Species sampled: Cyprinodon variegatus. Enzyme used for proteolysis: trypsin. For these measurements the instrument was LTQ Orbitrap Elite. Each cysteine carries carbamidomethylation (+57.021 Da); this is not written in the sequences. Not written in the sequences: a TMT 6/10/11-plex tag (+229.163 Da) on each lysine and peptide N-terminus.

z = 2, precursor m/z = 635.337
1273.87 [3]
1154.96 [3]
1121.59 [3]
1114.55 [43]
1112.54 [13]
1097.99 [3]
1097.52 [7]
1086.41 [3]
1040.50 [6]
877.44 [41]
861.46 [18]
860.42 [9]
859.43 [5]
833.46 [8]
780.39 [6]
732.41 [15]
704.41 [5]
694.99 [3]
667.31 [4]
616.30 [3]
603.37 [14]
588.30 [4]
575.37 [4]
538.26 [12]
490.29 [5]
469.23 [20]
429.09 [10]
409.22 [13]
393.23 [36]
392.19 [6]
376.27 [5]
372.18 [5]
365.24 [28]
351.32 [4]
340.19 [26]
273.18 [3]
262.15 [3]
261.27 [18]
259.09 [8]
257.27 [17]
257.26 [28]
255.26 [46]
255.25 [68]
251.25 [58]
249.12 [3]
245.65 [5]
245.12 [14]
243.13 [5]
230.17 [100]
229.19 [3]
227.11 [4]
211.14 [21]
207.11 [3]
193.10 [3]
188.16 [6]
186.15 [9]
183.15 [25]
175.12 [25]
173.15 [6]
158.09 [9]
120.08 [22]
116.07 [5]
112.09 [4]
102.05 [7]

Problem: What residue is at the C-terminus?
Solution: R, that is, arginine.

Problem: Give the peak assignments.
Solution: 175.12 = y1 +R; 262.15 = y2 +S; 409.22 = y3 +F; 538.26 = y4 +E; 667.31 = y5 +E; 780.39 = y6 +L; 877.44 = y7 +P; 393.23 = b1 +Y; 490.29 = b2 +P; 603.37 = b3 +L; 732.41 = b4 +E; 861.46 = b5 +E; 158.09 = y1-NH3; 245.12 = y2-NH3; 392.19 = y3-NH3; 859.43 = y7-H2O; 860.42 = y7-NH3; 365.24 = a1; 575.37 = a3; 704.41 = a4; 833.46 = a5; 340.19 = internal PLE; 372.18 = internal LEE; 469.23 = internal PLEE; 616.30 = internal PLEEF; 102.05 = Imm-E; 112.09 = Imm-R-NH3; 120.08 = Imm-F; 230.17 = tag ion

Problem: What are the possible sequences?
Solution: YPLEEFSR
Match probability: 99%

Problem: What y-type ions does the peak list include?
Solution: y1, y2, y3, y4, y5, y6 and y7.

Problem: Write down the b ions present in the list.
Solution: b1, b2, b3, b4 and b5.

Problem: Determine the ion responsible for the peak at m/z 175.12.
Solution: The ion at m/z 175.12 is y1, corresponding to the last residue (R), charge 1+.